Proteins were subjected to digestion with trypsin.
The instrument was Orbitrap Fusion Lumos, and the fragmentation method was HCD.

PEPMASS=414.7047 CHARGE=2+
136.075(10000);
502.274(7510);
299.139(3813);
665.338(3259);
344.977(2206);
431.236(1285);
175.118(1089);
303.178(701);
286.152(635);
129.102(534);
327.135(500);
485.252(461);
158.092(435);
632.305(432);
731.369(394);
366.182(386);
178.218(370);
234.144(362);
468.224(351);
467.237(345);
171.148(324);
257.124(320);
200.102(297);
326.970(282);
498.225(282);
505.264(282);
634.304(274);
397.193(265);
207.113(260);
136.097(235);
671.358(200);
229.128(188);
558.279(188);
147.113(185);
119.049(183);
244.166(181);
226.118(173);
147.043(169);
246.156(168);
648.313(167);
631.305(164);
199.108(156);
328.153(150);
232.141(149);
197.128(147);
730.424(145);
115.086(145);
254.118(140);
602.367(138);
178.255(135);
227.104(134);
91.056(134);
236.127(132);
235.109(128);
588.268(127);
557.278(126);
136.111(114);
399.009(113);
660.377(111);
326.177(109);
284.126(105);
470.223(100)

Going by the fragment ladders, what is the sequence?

The precursor, m/z 414.7047 with charge state 2+, has neutral mass 827.395 Da.

y-ion ladder, read starting at the C-terminus, from H2O plus a proton (19.018):
y1 175.118: +156.100 = R
y2 246.156: +71.038 = A
y3 303.178: +57.022 = G
y4 431.236: +128.058 = Q
y5 502.274: +71.038 = A
y6 665.338: +163.064 = Y
Subtract the last y ion from the whole peptide (MH+): 163.06 = Y

So the match is YYAQGAR, and its mass works out to 827.393 Da.

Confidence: very strong
Peaks accounted for: 136.075 is Y immonium, 158.092 is y1-NH3, 175.118 is y1, 200.102 is internal AQ, 207.113 is internal YA-CO, 229.128 is y2-NH3, 235.109 is internal YA, 246.156 is y2, 257.124 is internal AQG, 286.152 is y3-NH3, 299.139 is a2, 303.178 is y3, 327.135 is b2, 431.236 is y4, 485.252 is y5-NH3, 502.274 is y5, 648.313 is y6-NH3, 665.338 is y6